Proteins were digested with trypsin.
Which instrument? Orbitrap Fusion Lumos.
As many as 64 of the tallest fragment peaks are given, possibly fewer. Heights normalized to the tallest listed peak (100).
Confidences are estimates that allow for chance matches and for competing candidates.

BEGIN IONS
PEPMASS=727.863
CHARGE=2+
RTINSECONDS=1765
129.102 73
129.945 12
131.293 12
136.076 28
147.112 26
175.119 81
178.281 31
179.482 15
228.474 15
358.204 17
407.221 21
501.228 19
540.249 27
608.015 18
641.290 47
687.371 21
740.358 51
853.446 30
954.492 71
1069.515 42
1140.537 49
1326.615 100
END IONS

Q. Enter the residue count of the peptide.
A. It has 13 residues.

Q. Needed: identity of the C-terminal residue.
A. Arginine, i.e. R.

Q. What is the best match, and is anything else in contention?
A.
1. KGEAN[+0.9840]TIVTSYN[+0.9840]R: 0.99

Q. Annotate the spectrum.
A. 175.119 y(1), 540.249 y(4), 641.290 y(5), 740.358 y(6), 853.446 y(7), 954.492 y(8), 1069.515 y(9), 1140.537 y(10), 1326.615 y(12), 501.228 b(5), 136.076 immonium Y

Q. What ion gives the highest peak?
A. The m/z 1326.615 peak is y(12), meaning the last 12 residues (GEANTIVTSYNR), charge 1+.

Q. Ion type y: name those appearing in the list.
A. y1, y4, y5, y6, y7, y8, y9, y10 and y12.